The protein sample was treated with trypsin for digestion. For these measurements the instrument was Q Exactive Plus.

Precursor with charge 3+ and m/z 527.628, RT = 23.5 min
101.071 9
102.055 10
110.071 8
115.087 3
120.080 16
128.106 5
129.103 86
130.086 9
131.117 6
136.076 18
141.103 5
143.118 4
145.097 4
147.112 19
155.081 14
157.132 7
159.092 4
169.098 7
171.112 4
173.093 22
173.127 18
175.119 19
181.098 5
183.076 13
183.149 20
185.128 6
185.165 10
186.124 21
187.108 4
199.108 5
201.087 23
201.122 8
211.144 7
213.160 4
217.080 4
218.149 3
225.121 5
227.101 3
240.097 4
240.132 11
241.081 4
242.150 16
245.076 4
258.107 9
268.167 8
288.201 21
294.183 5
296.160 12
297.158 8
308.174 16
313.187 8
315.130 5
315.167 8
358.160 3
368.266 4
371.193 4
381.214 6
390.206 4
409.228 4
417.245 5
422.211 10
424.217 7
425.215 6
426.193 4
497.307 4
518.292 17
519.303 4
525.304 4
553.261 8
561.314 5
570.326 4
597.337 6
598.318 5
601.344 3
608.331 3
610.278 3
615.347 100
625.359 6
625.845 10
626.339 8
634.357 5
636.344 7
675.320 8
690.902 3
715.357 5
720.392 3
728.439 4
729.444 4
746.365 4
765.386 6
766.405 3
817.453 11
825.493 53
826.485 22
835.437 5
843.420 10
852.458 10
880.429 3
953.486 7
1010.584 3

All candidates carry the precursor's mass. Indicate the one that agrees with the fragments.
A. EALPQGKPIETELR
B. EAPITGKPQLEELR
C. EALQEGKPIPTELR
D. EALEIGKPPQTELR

C fits best. Matched b and y ions: 7 for A, 6 for B, 13 for C and 7 for D.

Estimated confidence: 99%
Fragment ions: 175.12 [y1], 288.20 [y2], 417.25 [y3], 518.29 [y4], 615.35 [y5], 308.17 [y5++], 728.44 [y6], 825.49 [y7], 1010.58 [y9], 570.33 [y10++], 634.36 [y11++], 690.90 [y12++], 201.09 [b2], 597.34 [y5-H2O], 598.32 [y5-NH3], 561.31 [y10-H2O++], 625.36 [y11-H2O++], 625.85 [y11-NH3++], 183.08 [b2-H2O], 296.16 [b3-H2O], 424.22 [b4-H2O], 553.26 [b5-H2O], 610.28 [b6-H2O], 835.44 [b8-H2O], 102.06 [a1], 173.09 [a2], 297.16 [EGK-H2O internal], 313.19 [ALQ internal], 315.13 [QEG internal], 315.17 [EGK internal], 371.19 [LQE internal], 101.07 [imm. Q]